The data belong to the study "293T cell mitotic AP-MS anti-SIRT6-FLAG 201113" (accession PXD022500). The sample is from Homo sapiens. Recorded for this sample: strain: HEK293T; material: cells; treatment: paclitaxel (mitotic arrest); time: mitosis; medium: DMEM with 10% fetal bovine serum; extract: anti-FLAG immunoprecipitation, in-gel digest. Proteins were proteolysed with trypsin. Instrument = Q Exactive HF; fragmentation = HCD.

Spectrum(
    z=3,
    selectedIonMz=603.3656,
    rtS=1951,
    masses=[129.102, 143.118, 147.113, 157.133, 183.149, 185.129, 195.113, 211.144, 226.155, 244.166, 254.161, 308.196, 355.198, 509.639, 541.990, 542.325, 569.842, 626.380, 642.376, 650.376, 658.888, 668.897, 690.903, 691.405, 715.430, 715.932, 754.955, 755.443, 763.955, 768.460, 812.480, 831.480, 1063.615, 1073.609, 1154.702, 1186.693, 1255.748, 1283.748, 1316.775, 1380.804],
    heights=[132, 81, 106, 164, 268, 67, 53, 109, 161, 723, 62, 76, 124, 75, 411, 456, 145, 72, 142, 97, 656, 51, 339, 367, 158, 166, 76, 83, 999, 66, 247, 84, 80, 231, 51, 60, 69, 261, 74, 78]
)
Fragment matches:
147.113 y1
244.166 y2
768.460 y6
1063.615 y9
1316.775 y11
658.888 y11++
715.430 y12++
763.955 y13++
509.639 y13+++
812.480 y14++
541.990 y14+++
185.129 b2
129.102 y1-H2O
226.155 y2-H2O
355.198 y3-H2O
650.376 y11-NH3++
754.955 y13-H2O++
755.443 y13-NH3++
157.133 a2
183.149 int LP-CO
195.113 int PP
211.144 int LP
254.161 int PR
308.196 int LPP
542.325 y14+++ M+1
715.932 y12++ M+1
Best hit: ALPPLPRPPTPK(cam)LEPK
Match confidence: 0.70
Next best: none found
Precursor neutral mass: 1807.075 Da